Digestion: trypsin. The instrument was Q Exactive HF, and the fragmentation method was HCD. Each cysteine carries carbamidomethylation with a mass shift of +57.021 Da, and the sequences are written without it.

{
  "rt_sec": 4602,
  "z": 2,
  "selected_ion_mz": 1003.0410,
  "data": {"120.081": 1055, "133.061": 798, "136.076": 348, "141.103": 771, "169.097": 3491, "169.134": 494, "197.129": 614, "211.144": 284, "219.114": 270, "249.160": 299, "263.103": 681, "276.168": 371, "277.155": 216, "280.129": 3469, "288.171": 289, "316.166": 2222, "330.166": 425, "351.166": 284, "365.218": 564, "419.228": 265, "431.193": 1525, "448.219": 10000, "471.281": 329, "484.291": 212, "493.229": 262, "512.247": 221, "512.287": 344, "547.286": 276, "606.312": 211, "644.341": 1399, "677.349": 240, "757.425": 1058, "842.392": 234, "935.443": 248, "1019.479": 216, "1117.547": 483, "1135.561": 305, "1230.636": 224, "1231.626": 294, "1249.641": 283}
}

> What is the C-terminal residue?
Asparagine [N].

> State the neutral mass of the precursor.
With 1.00728 as the proton mass, (m/z − 1.00728) × 2 = 2004.067 Da.

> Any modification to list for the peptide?
No, there is none to report.

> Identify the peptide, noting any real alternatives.
YISELAGNSTVILPVPAFN
Confidence: near certain

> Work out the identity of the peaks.
133.06 -> y1 | 280.13 -> y2 | 351.17 -> y3 | 448.22 -> y4 | 547.29 -> y5 | 644.34 -> y6 | 757.43 -> y7 | 277.16 -> b2 | 493.23 -> b4 | 606.31 -> b5 | 677.35 -> b6 | 935.44 -> b9 | 1135.56 -> b11 | 263.10 -> y2-NH3 | 431.19 -> y4-NH3 | 1117.55 -> b11-H2O | 1230.64 -> b12-H2O | 1231.63 -> b12-NH3 | 249.16 -> a2 | 141.10 -> int PA-CO | 169.10 -> int PA | 169.13 -> int PV-CO | 197.13 -> int PV | 211.14 -> int LP | 219.11 -> int AF | 316.17 -> int PAF | 330.17 -> int ISE | 365.22 -> int PVPA | 512.29 -> int PVPAF | 120.08 -> imm(F) | 136.08 -> imm(Y)

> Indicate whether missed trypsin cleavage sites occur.
None.

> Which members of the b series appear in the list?
b2, b4, b5, b6, b9 and b11.

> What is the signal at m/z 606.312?
The signal at m/z 606.312 is annotated b5: the first 5 residues (YISEL), charge 1+.